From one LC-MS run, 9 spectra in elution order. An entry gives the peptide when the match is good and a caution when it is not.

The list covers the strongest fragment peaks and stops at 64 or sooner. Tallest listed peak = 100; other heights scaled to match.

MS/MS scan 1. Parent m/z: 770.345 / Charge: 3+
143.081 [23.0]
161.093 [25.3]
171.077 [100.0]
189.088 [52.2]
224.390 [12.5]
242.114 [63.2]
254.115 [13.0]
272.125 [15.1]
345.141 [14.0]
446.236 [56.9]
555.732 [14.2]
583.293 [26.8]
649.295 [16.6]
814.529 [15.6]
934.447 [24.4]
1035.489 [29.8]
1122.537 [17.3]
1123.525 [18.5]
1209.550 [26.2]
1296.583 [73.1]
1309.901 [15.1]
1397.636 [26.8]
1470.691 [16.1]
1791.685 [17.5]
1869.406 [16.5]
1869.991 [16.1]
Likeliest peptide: TSASSSTSTTTSSSTSTYHSSPR at M+1 (highly likely)
Modified residues: none
Chemical formula: C90H146N28O43
Monoisotopic mass: 2307.0099 Da
From protein: Villin like (VILL, A0A9L0RFR2)
Position in protein: 821-843
Order not fixed by the main ion series: T1-S2, A3-T10, S16-Y18, S20-R23
Explained peaks: a2 161.09; b2-H2O 171.08; b2 189.09; b3-H2O 242.11; int(SSP-H2O) 254.12; int(SSP) 272.13; y4 446.24; y5 583.29; y8 934.45; y9 1035.49; y10 1122.54; y11 1209.55; y12 1296.58; y13 1397.64

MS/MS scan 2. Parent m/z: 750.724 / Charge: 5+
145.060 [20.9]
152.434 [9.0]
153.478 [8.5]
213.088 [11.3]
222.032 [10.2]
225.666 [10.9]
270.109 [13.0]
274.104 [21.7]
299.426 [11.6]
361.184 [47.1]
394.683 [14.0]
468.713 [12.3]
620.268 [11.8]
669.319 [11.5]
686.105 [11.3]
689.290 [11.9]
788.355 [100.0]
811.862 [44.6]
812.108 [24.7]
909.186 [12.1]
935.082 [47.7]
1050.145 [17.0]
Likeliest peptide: SGEETPGSEAPGDKAAEEQGDDQDSEKSKPAGSDGER at M+2 (less likely); or SGEETPGSEAPGDKAAEEQGDDQ[Deamidated]DSEKSKPAGSDGER at M+1 (less likely); or SGEETPGSEAPGDKAAEEQ[Deamidated]GDDQDSEKSKPAGSDGER at M+1 (less likely)
A deamidated peptide is hard to tell from a heavier isotope of the unmodified one.
Explained peaks for the leading candidate: b2 145.06; int(PGD) 270.11; b3 274.10; y3 361.18; y8^2+ 394.68; y6 620.27; y8 788.36; y27^3+ 935.08

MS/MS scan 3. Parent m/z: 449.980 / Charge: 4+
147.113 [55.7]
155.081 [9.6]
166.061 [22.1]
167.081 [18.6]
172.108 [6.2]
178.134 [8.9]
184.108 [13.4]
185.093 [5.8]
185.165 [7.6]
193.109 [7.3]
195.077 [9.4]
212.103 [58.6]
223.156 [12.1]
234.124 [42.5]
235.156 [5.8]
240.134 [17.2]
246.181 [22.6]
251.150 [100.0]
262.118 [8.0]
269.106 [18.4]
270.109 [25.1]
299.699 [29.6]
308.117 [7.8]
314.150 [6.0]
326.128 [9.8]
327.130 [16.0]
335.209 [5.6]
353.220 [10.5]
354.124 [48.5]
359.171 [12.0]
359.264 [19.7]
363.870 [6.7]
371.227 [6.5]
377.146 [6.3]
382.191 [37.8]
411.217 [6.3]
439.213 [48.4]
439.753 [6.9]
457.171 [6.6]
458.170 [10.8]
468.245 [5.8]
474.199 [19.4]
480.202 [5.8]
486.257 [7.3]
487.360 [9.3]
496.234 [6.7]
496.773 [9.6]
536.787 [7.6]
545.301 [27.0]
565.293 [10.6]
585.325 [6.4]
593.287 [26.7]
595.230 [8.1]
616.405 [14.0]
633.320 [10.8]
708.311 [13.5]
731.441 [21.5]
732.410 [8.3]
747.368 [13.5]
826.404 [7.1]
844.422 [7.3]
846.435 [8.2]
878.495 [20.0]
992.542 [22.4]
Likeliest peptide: LHMGPGDPNFDEKLVK (almost certain)
Modified residues: none
Chemical formula: C80H125N21O24S
Monoisotopic mass: 1795.8927 Da
Cleavage: one end was not made by the enzyme
Order not fixed by the main ion series: L1-H2, P5-G6, F10-D11
Explained peaks: y1 147.11; int(GP) 155.08; int(PN-CO) 184.11; int(PN) 212.10; a2 223.16; int(NF-CO) 234.12; y2 246.18; b2 251.15; int(NF) 262.12; int(HM) 269.11; int(PGD) 270.11; y5-H2O^2+ 299.70; int(HMG) 326.13; int(DPN) 327.13; int(EKL-H2O) 353.22; int(PNF) 359.17; y3 359.26; y9^3+ 363.87; int(EKL) 371.23; int(NFD) 377.15; b3 382.19; a4 411.22; b4 439.21; y7^2+ 439.75; int(DPNF) 474.20; int(DEKL) 486.26; y4 487.36; y8^2+ 496.77; y9-NH3^2+ 536.79; y9^2+ 545.30; a6 565.29; b6 593.29; y5 616.41; b7 708.31; y7 878.50; y8 992.54

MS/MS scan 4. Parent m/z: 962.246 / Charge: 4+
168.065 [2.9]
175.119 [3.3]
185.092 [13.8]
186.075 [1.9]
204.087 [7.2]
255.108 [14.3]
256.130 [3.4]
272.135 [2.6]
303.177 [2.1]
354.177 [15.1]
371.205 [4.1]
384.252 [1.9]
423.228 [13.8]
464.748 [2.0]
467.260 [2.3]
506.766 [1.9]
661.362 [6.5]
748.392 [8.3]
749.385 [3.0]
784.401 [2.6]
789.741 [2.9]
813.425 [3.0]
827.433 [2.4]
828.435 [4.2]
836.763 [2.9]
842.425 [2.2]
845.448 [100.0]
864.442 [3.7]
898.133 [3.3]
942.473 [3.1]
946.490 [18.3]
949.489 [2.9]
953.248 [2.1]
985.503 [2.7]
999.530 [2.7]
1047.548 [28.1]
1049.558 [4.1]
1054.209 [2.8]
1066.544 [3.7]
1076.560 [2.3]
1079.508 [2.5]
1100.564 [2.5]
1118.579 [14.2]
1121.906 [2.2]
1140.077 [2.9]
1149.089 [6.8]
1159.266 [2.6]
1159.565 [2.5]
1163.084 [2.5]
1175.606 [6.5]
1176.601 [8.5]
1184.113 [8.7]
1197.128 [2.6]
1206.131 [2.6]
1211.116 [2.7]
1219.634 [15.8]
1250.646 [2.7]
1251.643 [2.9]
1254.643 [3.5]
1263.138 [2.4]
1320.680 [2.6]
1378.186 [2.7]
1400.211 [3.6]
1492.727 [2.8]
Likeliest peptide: RN[Deamidated]VLSDSRPAVAPGSARPGASTFAASTTATTPSGSLTGAR at M+1 (highly likely)
Modified residues: deamidation on N2
Chemical formula: C160H266N52O58
Monoisotopic mass: 3843.9464 Da
From protein: Coronin (CORO1B, F7CVF5)
Position in protein: 388-427
Order not fixed by the main ion series: R1-N2, L4-A24, G34-T37, G38-A39
Explained peaks: y1 175.12; int(PS) 185.09; b2-NH3 255.11; b2 272.14; y3 303.18; b3-NH3 354.18; b3 371.21; y9^2+ 423.23; y10-H2O^2+ 464.75; b4-NH3 467.26; y7 661.36; y8 748.39; b24^3+ 789.74; b25^3+ 813.43; y9-H2O 827.43; y9-NH3 828.44; b26^3+ 842.43; y9 845.45; y10 946.49; y11 1047.55; b22-NH3^2+ 1066.54; y12-H2O 1100.56; y12 1118.58; b23-NH3^2+ 1140.08; b24-NH3^2+ 1175.61; b24^2+ 1184.11; b25-NH3^2+ 1211.12; y13 1219.63; b12-NH3 1250.65; b12-NH3 isotope 1251.64; b26-NH3^2+ 1254.64; b26^2+ 1263.14; y14 1320.68

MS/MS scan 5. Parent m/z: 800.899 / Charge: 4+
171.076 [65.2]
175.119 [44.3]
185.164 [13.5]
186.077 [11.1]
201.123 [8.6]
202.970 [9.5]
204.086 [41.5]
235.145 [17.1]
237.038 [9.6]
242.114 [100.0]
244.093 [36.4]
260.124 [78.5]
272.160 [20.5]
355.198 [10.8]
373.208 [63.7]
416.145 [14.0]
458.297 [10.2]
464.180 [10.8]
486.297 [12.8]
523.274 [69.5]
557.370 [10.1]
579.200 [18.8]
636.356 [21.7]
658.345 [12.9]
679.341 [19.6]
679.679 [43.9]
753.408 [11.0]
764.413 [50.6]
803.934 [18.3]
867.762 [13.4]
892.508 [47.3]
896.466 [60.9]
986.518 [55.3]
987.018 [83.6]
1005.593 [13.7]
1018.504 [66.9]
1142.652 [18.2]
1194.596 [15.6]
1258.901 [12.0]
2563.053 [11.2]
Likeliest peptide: TSALIVYGDQDPM[Oxidation]GQTSFEHLKQLPNHR at M+2 (almost certain)
Modified residues: oxidation on M13
Chemical formula: C139H216N40O45S
Monoisotopic mass: 3197.5564 Da
From protein: Abhydrolase domain containing 14B (ABHD14B, A0A9L0TRM9)
Position in protein: 196-223
Order not fixed by the main ion series: T1-A3, V6-D11, P12-M13, G14-Q15, S17-E19, P25-H27
Explained peaks: b2-H2O 171.08; y1 175.12; b3-H2O 242.11; int(DQ) 244.09; b3 260.12; int(SAL) 272.16; b4-H2O 355.20; b4 373.21; a5 458.30; int(YGDQ) 464.18; b5 486.30; y4 523.27; y5 636.36; y17^3+ 679.34; y17^3+ isotope 679.68; y12^2+ 753.41; y6 764.41; y13^2+ 803.93; y7 892.51; y15^2+ 896.47; y8 1005.59; y17^2+ 1018.50; y9 1142.65

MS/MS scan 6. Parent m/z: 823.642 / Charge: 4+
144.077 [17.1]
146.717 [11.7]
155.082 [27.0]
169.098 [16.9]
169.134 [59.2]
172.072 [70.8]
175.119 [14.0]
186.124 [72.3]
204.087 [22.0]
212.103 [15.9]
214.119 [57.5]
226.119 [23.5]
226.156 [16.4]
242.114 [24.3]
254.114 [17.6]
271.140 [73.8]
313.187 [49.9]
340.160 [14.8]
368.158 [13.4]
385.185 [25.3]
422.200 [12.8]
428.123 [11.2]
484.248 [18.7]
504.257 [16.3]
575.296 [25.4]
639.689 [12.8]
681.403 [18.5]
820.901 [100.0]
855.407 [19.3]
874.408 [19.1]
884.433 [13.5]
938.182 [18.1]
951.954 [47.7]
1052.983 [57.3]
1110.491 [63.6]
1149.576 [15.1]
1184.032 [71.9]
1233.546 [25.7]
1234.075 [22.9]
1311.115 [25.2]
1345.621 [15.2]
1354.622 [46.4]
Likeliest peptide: NGVNVVSGPVFDSDFDGRYDSSETLKQNSR at M+2 (highly likely)
Modified residues: none
Chemical formula: C139H213N41O52
Monoisotopic mass: 3288.5283 Da
From protein: Ectonucleotide pyrophosphatase/phosphodiesterase family member 1 (ENPP1, A0A9L0T152)
Position in protein: 826-855
Order not fixed by the main ion series: N1-G2, V6-P9, S13-D14, F15-D16, G17-D20, S21-K26, Q27-S29
Explained peaks: a2 144.08; int(GP) 155.08; b2 172.07; y1 175.12; int(VN-CO) 186.12; int(VN) 214.12; int(SGP) 242.11; b3-NH3 254.11; b3 271.14; int(VNV) 313.19; b4-NH3 368.16; b4 385.19; b5 484.25; y4 504.26; y10^2+ 575.30; y14^2+ 820.90; y16^2+ 951.95; y18^2+ 1052.98; y19^2+ 1110.49; y10 1149.58; y20^2+ 1184.03; y21^2+ 1233.55; y24-NH3^2+ 1345.62

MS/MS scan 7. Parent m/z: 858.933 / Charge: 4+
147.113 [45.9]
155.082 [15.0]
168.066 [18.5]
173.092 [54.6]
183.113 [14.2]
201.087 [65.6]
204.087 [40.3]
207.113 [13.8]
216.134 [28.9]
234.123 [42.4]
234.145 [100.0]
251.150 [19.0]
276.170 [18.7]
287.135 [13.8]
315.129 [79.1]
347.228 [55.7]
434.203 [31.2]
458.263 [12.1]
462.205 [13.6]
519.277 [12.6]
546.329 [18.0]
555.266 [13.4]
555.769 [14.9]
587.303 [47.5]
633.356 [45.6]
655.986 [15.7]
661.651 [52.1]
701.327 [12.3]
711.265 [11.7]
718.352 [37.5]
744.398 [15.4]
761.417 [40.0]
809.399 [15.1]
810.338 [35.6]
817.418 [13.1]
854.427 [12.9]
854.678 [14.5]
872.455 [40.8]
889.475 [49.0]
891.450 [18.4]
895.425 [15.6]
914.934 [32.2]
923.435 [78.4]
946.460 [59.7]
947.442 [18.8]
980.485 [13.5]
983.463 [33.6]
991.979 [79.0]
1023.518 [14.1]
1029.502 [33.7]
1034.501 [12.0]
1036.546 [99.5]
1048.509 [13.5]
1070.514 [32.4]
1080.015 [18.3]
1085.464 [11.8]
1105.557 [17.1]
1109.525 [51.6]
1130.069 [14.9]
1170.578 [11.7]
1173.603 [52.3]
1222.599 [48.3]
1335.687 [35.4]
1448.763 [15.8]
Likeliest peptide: AENFKQVEYLLIHGTADDNVHFQQSAQLSK at M+2 (almost certain)
Modified residues: none
Chemical formula: C152H232N42O49
Monoisotopic mass: 3429.6953 Da
Order not fixed by the main ion series: A1-E2, K5-Q6, G14-T15, A16-N19, A26-Q27
Explained peaks: y1 147.11; a2 173.09; b2 201.09; y2-H2O 216.13; y2 234.15; int(IH) 251.15; int(FK) 276.17; a3 287.14; b3 315.13; y3 347.23; a4 434.20; y4-NH3 458.26; b4 462.21; int(EYLL) 519.28; y5 546.33; b9^2+ 555.27; b9^2+ isotope 555.77; y10^2+ 587.30; y6 633.36; y18^3+ 661.65; b6-NH3 701.33; b6 718.35; y7-NH3 744.40; y7 761.42; b7 817.42; b15^2+ 872.46; y8 889.48; y17-NH3^2+ 914.93; y17^2+ 923.44; b8 946.46; y18-NH3^2+ 983.46; y18^2+ 991.98; y9 1036.55; y19^2+ 1048.51; b19^2+ 1080.02; b9 1109.53; y10 1173.60; b10 1222.60; b11 1335.69; b12 1448.76

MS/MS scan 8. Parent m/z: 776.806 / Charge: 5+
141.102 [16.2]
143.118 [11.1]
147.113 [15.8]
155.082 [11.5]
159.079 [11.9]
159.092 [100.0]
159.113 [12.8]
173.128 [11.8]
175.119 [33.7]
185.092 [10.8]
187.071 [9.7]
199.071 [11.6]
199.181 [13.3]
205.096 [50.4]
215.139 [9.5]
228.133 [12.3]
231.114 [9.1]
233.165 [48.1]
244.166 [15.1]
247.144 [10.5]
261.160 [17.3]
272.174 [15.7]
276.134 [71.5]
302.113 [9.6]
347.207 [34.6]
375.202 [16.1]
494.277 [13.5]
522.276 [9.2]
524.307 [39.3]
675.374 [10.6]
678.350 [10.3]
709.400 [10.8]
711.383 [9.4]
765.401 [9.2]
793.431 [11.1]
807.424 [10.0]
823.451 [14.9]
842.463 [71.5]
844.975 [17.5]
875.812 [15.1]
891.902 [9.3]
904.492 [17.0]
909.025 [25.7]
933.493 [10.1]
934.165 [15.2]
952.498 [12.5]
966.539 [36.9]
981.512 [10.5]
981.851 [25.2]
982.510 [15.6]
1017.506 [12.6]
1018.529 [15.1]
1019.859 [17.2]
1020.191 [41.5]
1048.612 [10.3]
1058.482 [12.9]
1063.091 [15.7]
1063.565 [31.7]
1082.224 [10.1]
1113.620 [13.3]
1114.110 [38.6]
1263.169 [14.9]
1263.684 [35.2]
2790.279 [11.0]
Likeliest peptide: FGAVFLWDSGSSVGEITGHNKIINSVDIKQSRPYR at M+2 (more likely than not); or FGAVFLWDSGSSVGEITGHN[Deamidated]KIINSVDIKQSRPYR at M+1 (less likely)
A deamidated peptide is hard to tell from a heavier isotope of the unmodified one.
From protein: WD repeat-containing protein 1 (WDR1, F6Z8W0)
Position in protein: 127-161
Explained peaks for the leading candidate: W immonium 159.09; y1 175.12; int(GE) 187.07; b2 205.10; int(IT) 215.14; int(IN) 228.13; int(FL-CO) 233.17; int(VF) 247.14; int(FL) 261.16; b3 276.13; int(WD) 302.11; a4 347.21; b4 375.20; a5 494.28; b5 522.28; y8^2+ 524.31; y21^3+ 823.45; y22^3+ 842.46; y14^2+ 844.98; y24^3+ 904.49; y15^2+ 909.03; y25^3+ 933.49; y26^3+ 952.50; y27^3+ 981.51; y27^3+ isotope 981.85; y28^3+ 1019.86; y28^3+ isotope 1020.19; y18^2+ 1063.09; y19^2+ 1113.62; y22^2+ 1263.17

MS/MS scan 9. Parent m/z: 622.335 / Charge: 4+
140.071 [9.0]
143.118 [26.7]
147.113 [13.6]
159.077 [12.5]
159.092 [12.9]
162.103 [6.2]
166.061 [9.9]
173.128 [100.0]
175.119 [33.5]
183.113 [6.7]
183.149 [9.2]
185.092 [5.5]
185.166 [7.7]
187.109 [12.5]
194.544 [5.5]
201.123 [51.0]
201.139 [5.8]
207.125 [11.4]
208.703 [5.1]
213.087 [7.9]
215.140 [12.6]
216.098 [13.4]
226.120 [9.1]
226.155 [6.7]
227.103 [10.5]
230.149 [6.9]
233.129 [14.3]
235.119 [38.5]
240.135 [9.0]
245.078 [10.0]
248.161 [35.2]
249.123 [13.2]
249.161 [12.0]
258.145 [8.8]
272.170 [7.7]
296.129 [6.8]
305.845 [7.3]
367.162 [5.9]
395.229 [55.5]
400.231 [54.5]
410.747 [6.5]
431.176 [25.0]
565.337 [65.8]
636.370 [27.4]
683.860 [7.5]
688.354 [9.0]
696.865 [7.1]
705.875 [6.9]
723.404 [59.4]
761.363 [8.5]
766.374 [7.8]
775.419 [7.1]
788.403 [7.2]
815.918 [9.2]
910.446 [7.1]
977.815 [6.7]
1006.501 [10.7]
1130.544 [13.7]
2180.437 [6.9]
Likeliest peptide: SLDDVIKRANNTTYGLSAGIFTK at M+2 (highly likely)
Modified residues: none
Chemical formula: C109H178N30O36
Monoisotopic mass: 2483.3020 Da
From protein: aldehyde dehydrogenase (NAD(+)) (ALDH1A1, A0A3Q2KZJ6)
Position in protein: 460-482
Order not fixed by the main ion series: S1-L2, V5-L16, G19-I20
Explained peaks: y1 147.11; int(SA) 159.08; a2 173.13; b2-H2O 183.11; b2 201.12; int(NT) 216.10; y2-H2O 230.15; int(GLS-H2O) 240.14; y2 248.16; int(FT) 249.12; int(GLS) 258.15; y3 395.23; b4 431.18; y5 565.34; y6 636.37; b13-H2O^2+ 705.88; y7 723.40; b15-H2O^2+ 815.92

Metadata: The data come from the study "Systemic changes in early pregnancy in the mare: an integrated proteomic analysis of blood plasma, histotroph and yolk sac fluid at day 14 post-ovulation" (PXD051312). The sample was taken from Equus caballus. The study examines systemic proteome changes in early equine pregnancy by comparing blood plasma from pregnant and non-pregnant Thoroughbred mares at day 14 after ovulation. Plasma results were aligned with proteomes of uterine fluid (histotroph) and conceptus yolk sac fluid from 14-day pregnant mares. Digestion protease: trypsin. Frag. method: HCD.